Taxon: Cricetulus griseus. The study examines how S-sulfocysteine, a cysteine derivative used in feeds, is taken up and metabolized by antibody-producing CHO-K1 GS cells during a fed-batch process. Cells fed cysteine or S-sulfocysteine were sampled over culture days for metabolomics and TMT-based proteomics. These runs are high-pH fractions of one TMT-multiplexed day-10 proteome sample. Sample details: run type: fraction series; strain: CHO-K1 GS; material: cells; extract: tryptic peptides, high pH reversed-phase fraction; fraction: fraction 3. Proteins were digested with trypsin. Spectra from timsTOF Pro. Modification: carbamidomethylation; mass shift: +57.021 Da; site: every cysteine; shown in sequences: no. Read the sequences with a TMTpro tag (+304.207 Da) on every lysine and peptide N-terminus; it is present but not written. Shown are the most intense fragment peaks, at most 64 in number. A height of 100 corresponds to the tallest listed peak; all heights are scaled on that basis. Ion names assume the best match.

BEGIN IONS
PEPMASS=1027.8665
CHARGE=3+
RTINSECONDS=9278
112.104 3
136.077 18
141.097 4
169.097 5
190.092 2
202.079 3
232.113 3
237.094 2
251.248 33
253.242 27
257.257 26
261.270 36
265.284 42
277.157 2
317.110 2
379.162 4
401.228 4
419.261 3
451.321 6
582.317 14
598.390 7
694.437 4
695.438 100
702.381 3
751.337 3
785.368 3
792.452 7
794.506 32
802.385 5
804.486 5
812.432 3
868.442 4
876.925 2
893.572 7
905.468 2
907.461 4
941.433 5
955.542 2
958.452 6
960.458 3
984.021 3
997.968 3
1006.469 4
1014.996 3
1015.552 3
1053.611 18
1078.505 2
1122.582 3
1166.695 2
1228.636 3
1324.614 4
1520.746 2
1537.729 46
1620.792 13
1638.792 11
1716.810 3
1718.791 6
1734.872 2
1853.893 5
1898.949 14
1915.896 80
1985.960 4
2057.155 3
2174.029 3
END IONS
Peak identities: 695.438 [y3], 1915.896 [b14], 1537.729 [b11], 794.506 [y4], 1053.611 [y6], 136.077 [imm. Y], 582.317 [b2], 1620.792 [b12-H2O], 1638.792 [b12], 598.390 [y2], 792.452 [b4], 893.572 [y5], 451.321 [y1], 1324.614 [b9], 379.162 [int TNY], 419.261 [b1], 1122.582 [b7], 1520.746 [b11-NH3], 1166.695 [y7], 317.110 [int SDN]
Proposed sequence: NYPLNSESDNVTNYICVVPFK (high)
PTMs: only the fixed ones; Theoretical neutral mass: 3080.5774 Da; Precursor error: +0.1 ppm; Bond coverage: 14 of 20; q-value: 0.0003; From protein: Vezatin (Vezt, A0A8C2MI93); Protein positions: 287-307; Taxon: Cricetulus griseus; Measured neutral mass: 3080.578 Da; Residues whose order the peaks leave open: P3-L4, N5-E7, S8-D9, N10-V11, N13-Y14